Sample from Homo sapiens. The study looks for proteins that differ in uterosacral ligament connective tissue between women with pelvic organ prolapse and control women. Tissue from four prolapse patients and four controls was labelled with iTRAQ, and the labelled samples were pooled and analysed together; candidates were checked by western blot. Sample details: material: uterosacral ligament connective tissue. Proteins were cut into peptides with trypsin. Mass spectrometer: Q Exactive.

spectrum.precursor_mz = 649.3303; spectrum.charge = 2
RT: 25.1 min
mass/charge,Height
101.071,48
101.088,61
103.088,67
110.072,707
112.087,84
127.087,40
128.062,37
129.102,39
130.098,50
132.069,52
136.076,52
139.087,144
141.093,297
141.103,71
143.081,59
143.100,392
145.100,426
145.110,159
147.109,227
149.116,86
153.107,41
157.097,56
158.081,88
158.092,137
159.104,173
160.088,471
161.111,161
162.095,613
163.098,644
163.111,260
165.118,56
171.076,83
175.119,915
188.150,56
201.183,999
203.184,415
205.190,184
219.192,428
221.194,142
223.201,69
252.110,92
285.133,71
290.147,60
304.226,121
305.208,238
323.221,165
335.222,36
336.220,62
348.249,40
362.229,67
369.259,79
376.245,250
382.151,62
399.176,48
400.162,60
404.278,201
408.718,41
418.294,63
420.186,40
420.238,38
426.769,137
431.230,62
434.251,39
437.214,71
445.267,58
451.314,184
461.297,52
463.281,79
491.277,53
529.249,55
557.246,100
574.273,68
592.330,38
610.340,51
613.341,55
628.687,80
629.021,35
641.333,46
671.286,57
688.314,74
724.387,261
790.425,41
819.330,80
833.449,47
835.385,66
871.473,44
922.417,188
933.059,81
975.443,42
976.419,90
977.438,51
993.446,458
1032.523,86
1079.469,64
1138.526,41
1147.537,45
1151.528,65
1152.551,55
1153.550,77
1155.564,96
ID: (+304.21)-ASFNHFDR (prob. 0.99)
Modifications: an iTRAQ 8-plex tag on the N-terminus | Theoretical neutral mass: 1296.6518 Da | Mass error: -4.4 ppm | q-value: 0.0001 | Neutral mass: 1296.646 Da
Marked peaks: 110.072 -> H immonium; 112.087 -> R-NH3 immonium; 158.092 -> y1-NH3; 175.119 -> y1; 290.147 -> y2; 399.176 -> int FNH; 400.162 -> int HFD; 420.186 -> y3-NH3; 431.230 -> b5 2+; 437.214 -> y3; 445.267 -> b2-H2O; 463.281 -> b2; 557.246 -> y4-NH3; 574.273 -> y4; 671.286 -> y5-NH3; 688.314 -> y5; 724.387 -> b4; 835.385 -> y6; 922.417 -> y7